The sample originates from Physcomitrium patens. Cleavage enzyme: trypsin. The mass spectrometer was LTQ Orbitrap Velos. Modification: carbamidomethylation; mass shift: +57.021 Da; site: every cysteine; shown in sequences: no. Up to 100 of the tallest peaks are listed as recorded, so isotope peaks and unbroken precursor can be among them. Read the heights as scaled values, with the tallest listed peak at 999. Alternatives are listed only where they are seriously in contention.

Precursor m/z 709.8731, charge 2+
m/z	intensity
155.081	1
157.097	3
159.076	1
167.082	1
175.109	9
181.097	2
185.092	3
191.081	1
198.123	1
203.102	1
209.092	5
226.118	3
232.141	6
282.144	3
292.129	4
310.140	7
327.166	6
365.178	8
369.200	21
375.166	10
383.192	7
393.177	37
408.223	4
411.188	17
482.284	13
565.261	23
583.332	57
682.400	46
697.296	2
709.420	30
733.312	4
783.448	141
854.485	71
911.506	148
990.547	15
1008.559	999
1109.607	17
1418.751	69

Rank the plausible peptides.
[-17.0265]-QPTTPGATVTIHGR [99%]

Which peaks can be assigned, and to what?
155.081: int. PG; 175.109: int. TT-CO; 181.097: a2+; 185.092: int. TT-H2O; 191.081: b2-H2O+; 203.102: int. TT; 209.092: b2+; 226.118: int. PGA; 232.141: y2+; 282.144: a3+; 292.129: b3-H2O+; 310.140: b3+; 327.166: int. TPGA; 369.200: y3+; 383.192: a4+; 393.177: b4-H2O+; 411.188: b4+; 482.284: y4+; 565.261: b6+; 583.332: y5+; 682.400: y6+; 783.448: y7+; 854.485: y8+; 911.506: y9+; 990.547: y10-H2O+; 1008.559: y10+; 1109.607: y11+

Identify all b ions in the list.
b2, b3, b4 and b6.

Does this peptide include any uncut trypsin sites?
The peptide contains none.

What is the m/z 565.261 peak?
The peak at m/z 565.261 is the ion b6+, which here means the first 6 residues (QPTTPG), charge 1+.